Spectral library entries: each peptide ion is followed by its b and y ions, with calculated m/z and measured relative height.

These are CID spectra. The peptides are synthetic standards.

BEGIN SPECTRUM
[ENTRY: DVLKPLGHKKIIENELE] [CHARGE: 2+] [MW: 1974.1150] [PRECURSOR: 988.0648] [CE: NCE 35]
# mass | norm. int. | annotation
1519.85 | 340 | y13
1471.90 | 70 | b13
1342.86 | 130 | b12
1309.71 | 60 | y11
1252.69 | 30 | y10
1229.77 | 70 | b11
1116.69 | 110 | b10
1115.63 | 50 | y9
930.55 | 280 | y16^2
914.54 | 1000 | b16^2
881.02 | 40 | y15^2
860.50 | 90 | b8
859.44 | 60 | y7
858.00 | 220 | b15^2
824.48 | 140 | y14^2
793.47 | 120 | b14^2
760.43 | 40 | y13^2
746.36 | 30 | y6
736.45 | 90 | b13^2
723.44 | 30 | b7
711.90 | 20 | y12^2
671.93 | 30 | b12^2
666.42 | 20 | b6
633.27 | 20 | y5
626.85 | 40 | y10^2
615.39 | 20 | b11^2
553.33 | 10 | b5
504.23 | 20 | y4
328.19 | 20 | b3
END SPECTRUM

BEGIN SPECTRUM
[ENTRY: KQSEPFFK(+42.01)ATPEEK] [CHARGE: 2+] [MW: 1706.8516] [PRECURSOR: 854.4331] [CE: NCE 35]
# mass | norm. int. | annotation
1579.76 | 70 | y13
1561.75 | 90 | b13
1451.71 | 360 | y12
1432.71 | 170 | b12
1364.67 | 90 | y11
1303.67 | 20 | b11
1235.63 | 1000 | y10
1206.62 | 550 | b10
1138.58 | 50 | y9
1105.57 | 230 | b9
1034.53 | 180 | b8
991.51 | 130 | y8
864.43 | 50 | b7
844.44 | 240 | y7
790.39 | 160 | y13^2
781.38 | 230 | b13^2
726.36 | 10 | y12^2
717.36 | 70 | b6
716.86 | 40 | b12^2
682.84 | 20 | y11^2
674.34 | 190 | y6
618.32 | 60 | y10^2
603.81 | 30 | b10^2
603.30 | 210 | y5
570.29 | 10 | b5
502.25 | 450 | y4
473.24 | 110 | b4
405.20 | 10 | y3
344.19 | 10 | b3
276.16 | 60 | y2
257.16 | 20 | b2
END SPECTRUM

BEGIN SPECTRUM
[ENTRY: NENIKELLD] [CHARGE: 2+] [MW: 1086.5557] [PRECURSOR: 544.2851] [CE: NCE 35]
# mass | norm. int. | annotation
954.53 | 271 | b8
844.48 | 525 | y7
841.44 | 712 | b7
730.43 | 305 | y6
728.36 | 68 | b6
617.35 | 407 | y5
599.31 | 68 | b5
489.26 | 51 | y4
487.26 | 136 | y8^2
477.77 | 1000 | b8^2
471.22 | 610 | b4
422.74 | 237 | y7^2
421.22 | 288 | b7^2
360.21 | 34 | y3
358.14 | 119 | b3
247.13 | 220 | y2
244.09 | 254 | b2
END SPECTRUM

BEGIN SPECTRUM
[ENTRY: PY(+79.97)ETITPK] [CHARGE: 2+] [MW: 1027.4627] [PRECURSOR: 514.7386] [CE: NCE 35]
# mass | norm. int. | annotation
931.42 | 110 | y7
882.36 | 40 | b7
785.31 | 430 | b6
688.39 | 270 | y6
684.26 | 250 | b5
571.18 | 290 | b4
559.34 | 120 | y5
470.13 | 460 | b3
466.21 | 30 | y7^2
458.30 | 40 | y4
345.21 | 350 | y3
341.09 | 210 | b2
244.17 | 1000 | y2
147.11 | 20 | y1
END SPECTRUM

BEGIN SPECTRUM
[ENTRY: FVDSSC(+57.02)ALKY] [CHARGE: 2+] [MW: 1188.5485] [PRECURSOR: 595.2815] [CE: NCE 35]
# mass | norm. int. | annotation
1042.49 | 20 | y9
1008.48 | 410 | b9
943.42 | 850 | y8
880.39 | 1000 | b8
828.39 | 140 | y7
767.30 | 350 | b7
741.36 | 80 | y6
696.27 | 30 | b6
654.33 | 60 | y5
536.24 | 30 | b5
504.74 | 210 | b9^2
494.30 | 60 | y4
472.21 | 20 | y8^2
449.20 | 130 | b4
423.26 | 90 | y3
414.70 | 20 | y7^2
371.18 | 20 | y6^2
362.17 | 130 | b3
327.67 | 30 | y5^2
310.18 | 450 | y2
247.14 | 230 | b2
182.08 | 130 | y1
END SPECTRUM

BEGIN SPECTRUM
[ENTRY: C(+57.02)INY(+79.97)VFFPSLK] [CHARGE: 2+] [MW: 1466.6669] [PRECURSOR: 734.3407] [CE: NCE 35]
# mass | norm. int. | annotation
1321.57 | 90 | b10
1208.48 | 20 | b9
1194.56 | 1000 | y9
1121.45 | 40 | b8
1080.52 | 200 | y8
1024.40 | 500 | b7
877.33 | 260 | b6
837.49 | 460 | y7
738.42 | 30 | y6
654.33 | 90 | y10^2
631.19 | 270 | b4
597.78 | 90 | y9^2
591.35 | 520 | y5
444.28 | 990 | y4
419.25 | 20 | y7^2
388.16 | 70 | b3
369.71 | 30 | y6^2
347.23 | 50 | y3
274.12 | 120 | b2
260.20 | 40 | y2
END SPECTRUM

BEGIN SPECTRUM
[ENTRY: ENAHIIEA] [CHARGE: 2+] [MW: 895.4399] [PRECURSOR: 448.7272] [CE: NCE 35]
# mass | norm. int. | annotation
807.40 | 250 | b7
678.36 | 520 | b6
653.36 | 30 | y6
582.32 | 30 | y5
565.27 | 70 | b5
404.20 | 1000 | b7^2
384.21 | 50 | y7^2
339.68 | 80 | b6^2
332.18 | 70 | y3
315.13 | 10 | b3
244.09 | 20 | b2
226.60 | 30 | b4^2
219.10 | 300 | y2
END SPECTRUM

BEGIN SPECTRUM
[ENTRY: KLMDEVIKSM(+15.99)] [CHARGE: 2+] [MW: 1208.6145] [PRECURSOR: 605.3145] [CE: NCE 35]
# mass | norm. int. | annotation
1081.53 | 615 | y9
1044.58 | 110 | b9
968.44 | 956 | y8
957.54 | 626 | b8
837.40 | 517 | y7
829.45 | 1000 | b7
722.38 | 824 | y6
716.36 | 461 | b6
617.30 | 121 | b5
593.33 | 352 | y5
541.27 | 99 | y9^2
522.79 | 220 | b9^2
494.26 | 637 | y4
488.25 | 857 | b4
484.73 | 22 | y8^2
479.28 | 22 | b8^2
381.18 | 703 | y3
373.23 | 154 | b3
297.17 | 11 | y5^2
253.09 | 527 | y2
242.19 | 198 | b2
END SPECTRUM

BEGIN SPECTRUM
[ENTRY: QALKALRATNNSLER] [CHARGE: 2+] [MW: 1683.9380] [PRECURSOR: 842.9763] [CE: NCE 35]
# mass | norm. int. | annotation
1510.83 | 1000 | b14
1381.79 | 100 | b13
1268.71 | 100 | b12
1181.67 | 150 | b11
1067.63 | 150 | b10
904.45 | 850 | y8
852.54 | 50 | b8
781.50 | 350 | b7
778.95 | 700 | y14^2
755.92 | 200 | b14^2
743.43 | 100 | y13^2
732.36 | 200 | y6
686.89 | 150 | y12^2
625.40 | 200 | b6
622.84 | 100 | y11^2
618.32 | 200 | y5
591.34 | 150 | b11^2
587.32 | 50 | y10^2
530.78 | 50 | y9^2
512.32 | 150 | b5
504.28 | 150 | y4
477.30 | 200 | b9^2
441.28 | 50 | b4
313.19 | 100 | b3
304.16 | 50 | y2
END SPECTRUM

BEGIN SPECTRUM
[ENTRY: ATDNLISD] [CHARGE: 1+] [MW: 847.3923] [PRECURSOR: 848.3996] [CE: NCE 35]
# mass | norm. int. | annotation
715.36 | 200 | b7
628.33 | 1000 | b6
561.29 | 20 | y5
515.25 | 430 | b5
402.16 | 30 | b4
END SPECTRUM

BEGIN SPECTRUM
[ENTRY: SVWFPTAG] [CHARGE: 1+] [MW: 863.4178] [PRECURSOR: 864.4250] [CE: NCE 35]
# mass | norm. int. | annotation
789.39 | 1000 | b7
718.36 | 80 | b6
678.32 | 390 | y6
617.31 | 60 | b5
520.26 | 210 | b4
492.25 | 380 | y5
373.19 | 90 | b3
345.18 | 790 | y4
END SPECTRUM

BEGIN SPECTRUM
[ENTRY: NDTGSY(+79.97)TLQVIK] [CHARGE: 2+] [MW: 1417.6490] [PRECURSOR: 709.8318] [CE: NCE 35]
# mass | norm. int. | annotation
1272.55 | 200 | b11
1189.59 | 230 | y10
1159.47 | 160 | b10
1088.54 | 820 | y9
1060.40 | 100 | b9
1031.52 | 240 | y8
944.49 | 260 | y7
932.34 | 70 | b8
819.26 | 30 | b7
718.21 | 10 | b6
701.46 | 890 | y6
652.81 | 130 | y11^2
600.41 | 100 | y5
595.30 | 1000 | y10^2
544.77 | 80 | y9^2
516.26 | 30 | y8^2
487.32 | 220 | y4
475.18 | 50 | b5
388.15 | 20 | b4
359.27 | 150 | y3
331.12 | 90 | b3
260.20 | 130 | y2
230.08 | 110 | b2
END SPECTRUM

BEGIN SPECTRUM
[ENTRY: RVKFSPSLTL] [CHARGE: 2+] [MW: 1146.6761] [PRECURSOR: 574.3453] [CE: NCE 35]
# mass | norm. int. | annotation
1016.59 | 57 | b9
991.58 | 29 | y9
915.54 | 486 | b8
892.51 | 14 | y8
802.46 | 86 | b7
764.42 | 43 | y7
715.42 | 57 | b6
618.37 | 271 | b5
617.35 | 86 | y6
531.34 | 229 | b4
530.32 | 357 | y5
508.80 | 1000 | b9^2
496.29 | 43 | y9^2
458.27 | 543 | b8^2
433.27 | 14 | y4
401.73 | 29 | b7^2
384.27 | 157 | b3
358.22 | 29 | b6^2
346.23 | 29 | y3
256.18 | 71 | b2
233.15 | 214 | y2
END SPECTRUM